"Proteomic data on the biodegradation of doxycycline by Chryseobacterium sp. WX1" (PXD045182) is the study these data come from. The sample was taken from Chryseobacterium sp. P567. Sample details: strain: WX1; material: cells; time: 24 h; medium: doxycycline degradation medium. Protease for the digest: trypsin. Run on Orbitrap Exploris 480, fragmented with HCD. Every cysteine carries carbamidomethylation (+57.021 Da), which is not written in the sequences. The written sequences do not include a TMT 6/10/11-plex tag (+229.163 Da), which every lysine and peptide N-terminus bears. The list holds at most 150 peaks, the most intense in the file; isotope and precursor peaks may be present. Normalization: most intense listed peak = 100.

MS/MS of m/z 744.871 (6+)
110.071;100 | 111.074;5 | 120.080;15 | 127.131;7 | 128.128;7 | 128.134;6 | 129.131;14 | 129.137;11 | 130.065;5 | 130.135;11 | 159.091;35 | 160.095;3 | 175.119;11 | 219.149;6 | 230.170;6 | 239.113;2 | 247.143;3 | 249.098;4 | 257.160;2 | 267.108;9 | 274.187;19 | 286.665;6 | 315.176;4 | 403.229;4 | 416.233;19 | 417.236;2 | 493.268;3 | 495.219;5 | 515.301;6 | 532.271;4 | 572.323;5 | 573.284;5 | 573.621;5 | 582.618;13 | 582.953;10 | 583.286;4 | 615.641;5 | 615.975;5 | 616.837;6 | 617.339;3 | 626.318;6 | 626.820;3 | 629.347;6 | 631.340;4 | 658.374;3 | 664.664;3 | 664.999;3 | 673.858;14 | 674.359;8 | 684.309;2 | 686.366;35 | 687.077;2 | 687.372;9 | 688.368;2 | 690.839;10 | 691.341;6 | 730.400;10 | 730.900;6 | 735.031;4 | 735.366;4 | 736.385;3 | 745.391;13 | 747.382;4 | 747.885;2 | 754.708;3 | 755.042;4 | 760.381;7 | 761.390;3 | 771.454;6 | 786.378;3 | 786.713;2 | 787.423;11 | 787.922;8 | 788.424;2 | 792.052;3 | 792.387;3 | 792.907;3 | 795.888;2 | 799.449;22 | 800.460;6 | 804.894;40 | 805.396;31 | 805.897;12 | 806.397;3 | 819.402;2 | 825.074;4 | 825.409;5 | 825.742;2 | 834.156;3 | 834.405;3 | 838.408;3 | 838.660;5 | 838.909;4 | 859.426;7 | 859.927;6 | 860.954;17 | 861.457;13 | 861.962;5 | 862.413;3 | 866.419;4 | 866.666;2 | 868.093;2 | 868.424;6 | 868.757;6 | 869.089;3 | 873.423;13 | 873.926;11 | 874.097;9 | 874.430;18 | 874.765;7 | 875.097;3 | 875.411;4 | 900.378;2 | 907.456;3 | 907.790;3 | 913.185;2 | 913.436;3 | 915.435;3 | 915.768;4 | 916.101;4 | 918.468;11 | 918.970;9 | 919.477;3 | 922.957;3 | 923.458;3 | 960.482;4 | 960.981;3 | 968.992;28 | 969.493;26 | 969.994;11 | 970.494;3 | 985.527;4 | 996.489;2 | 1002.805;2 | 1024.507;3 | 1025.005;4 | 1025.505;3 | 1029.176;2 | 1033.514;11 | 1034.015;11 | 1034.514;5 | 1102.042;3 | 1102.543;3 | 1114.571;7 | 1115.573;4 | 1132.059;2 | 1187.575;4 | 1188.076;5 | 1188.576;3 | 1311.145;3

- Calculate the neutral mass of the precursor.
  Neutral mass = 6 × (m/z − 1.00728) = 4463.182 Da.

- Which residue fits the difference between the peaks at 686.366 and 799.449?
  Observed difference: 113.083. Matching residue: leucine or isoleucine (L/I). Residue mass: 113.084.

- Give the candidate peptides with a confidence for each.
  ADVGGGLWEHELDHVFVGNHESDFNLNKEEVEEVR (99%)

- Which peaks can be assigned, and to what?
  Imm-H at 110.07 | Imm-H isotope at 111.07 | Imm-F at 120.08 | tag reporter at 127.13 | tag reporter at 128.13 | tag reporter at 128.13 | tag reporter at 129.13 | tag reporter at 129.14 | tag reporter at 130.14 | Imm-W at 159.09 | Imm-W isotope at 160.10 | y1+ at 175.12 | internal-VF-CO at 219.15 | intact tag at 230.17 | internal-EH-CO at 239.11 | internal-VF at 247.14 | internal-EH-H2O at 249.10 | y2-NH3+ at 257.16 | internal-EH at 267.11 | y2+ at 274.19 | y3+ at 403.23 | b2+ at 416.23 | b2+ isotope at 417.24 | internal-HELD at 495.22 | b3+ at 515.30 | y4+ at 532.27 | b4+ at 572.32 | b14+++ at 582.62 | b14+++ isotope at 582.95 | b14+++ 2nd isotope at 583.29 | b15+++ at 615.64 | b15+++ isotope at 615.98 | b10++ at 626.32 | b10++ isotope at 626.82 | b5+ at 629.35 | y5+ at 631.34 | a6+ at 658.37 | b16+++ at 664.66 | b16+++ isotope at 665.00 | b6+ at 686.37 | b6+ isotope at 687.37 | b11++ at 690.84 | b11++ isotope at 691.34 | y16+++ at 735.03 | y16+++ isotope at 735.37 | b12++ at 747.38 | b12++ isotope at 747.89 | b19+++ at 754.71 | b19+++ isotope at 755.04 | y6+ at 760.38 | y6+ isotope at 761.39 | a7+ at 771.45 | y18+++ at 792.05 | y18+++ isotope at 792.39 | b13-H2O++ at 795.89 | b7+ at 799.45 | b7+ isotope at 800.46 | b13++ at 804.89 | b13++ isotope at 805.40 | b13++ 2nd isotope at 805.90 | b13++ 3rd isotope at 806.40 | y19+++ at 825.07 | y19+++ isotope at 825.41 | y19+++ 2nd isotope at 825.74 | b14++ at 873.42 | b14++ isotope at 873.93 | y20+++ at 874.10 | y20+++ isotope at 874.43 | y20+++ 2nd isotope at 874.77 | y20+++ 3rd isotope at 875.10 | b15++ at 922.96 | b15++ isotope at 923.46 | y14-NH3++ at 960.48 | y14-NH3++ isotope at 960.98 | y14++ at 968.99 | y14++ isotope at 969.49 | y14++ 2nd isotope at 969.99 | y14++ 3rd isotope at 970.49 | b8+ at 985.53 | b16++ at 996.49 | y15-H2O++ at 1024.51 | y15-H2O++ isotope at 1025.01 | y15-H2O++ 2nd isotope at 1025.51 | y15++ at 1033.51 | y15++ isotope at 1034.02 | y15++ 2nd isotope at 1034.51 | y16++ at 1102.04 | y16++ isotope at 1102.54 | b9+ at 1114.57 | b9+ isotope at 1115.57 | y18++ at 1187.58 | y18++ isotope at 1188.08 | y18++ 2nd isotope at 1188.58

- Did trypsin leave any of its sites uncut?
  The peptide has 1, after K28.

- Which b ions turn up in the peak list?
  b2, b3, b4, b5, b6, b7, b8, b9, b10, b11, b12, b13, b14, b15, b16 and b19.

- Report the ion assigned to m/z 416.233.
  Peak at m/z 416.233, assigned b2+: the first 2 residues (AD), charge 1+.

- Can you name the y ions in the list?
  y1, y2, y3, y4, y5, y6, y14, y15, y16, y18, y19 and y20.